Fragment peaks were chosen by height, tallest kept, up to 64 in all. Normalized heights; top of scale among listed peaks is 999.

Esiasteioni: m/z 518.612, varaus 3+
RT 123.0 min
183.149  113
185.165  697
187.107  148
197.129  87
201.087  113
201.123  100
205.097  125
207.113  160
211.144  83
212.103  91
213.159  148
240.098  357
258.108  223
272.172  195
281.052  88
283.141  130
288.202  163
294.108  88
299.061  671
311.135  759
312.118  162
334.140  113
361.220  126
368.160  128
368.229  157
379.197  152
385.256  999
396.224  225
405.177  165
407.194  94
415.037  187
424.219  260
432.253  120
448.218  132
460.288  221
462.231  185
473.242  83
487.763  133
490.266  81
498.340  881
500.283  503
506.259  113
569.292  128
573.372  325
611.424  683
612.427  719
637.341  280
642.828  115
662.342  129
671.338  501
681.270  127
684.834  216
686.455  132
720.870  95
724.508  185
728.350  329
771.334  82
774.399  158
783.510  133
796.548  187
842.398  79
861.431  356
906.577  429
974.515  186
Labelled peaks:
500.283: y4
637.341: y5 +H
774.399: y6 +H
861.431: y7 +S
974.515: y8 +L
487.763: y8++
569.292: y9++ +Y
642.828: y10++ +F
671.338: y11++ +G
720.870: y12++ +V
213.159: b2 +LV
185.165: a2
368.160: internal GFY
Possible identities:
- LVGFYLSHHPLDR | 99%
Modified residues: none | Molecular formula: C73H108N20O18 | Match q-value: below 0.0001 | Protein: DNA polymerase III subunit alpha (dnaE, Q8KE50) | Organism: Chlorobaculum tepidum

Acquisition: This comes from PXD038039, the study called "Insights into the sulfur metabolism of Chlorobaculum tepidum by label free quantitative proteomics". Source organism: Chlorobaculum tepidum TLS. Recorded for this sample: material: whole cell lysate; time: 20 hours post incubation. The enzyme used for digestion was trypsin. Fragment ions were generated by HCD.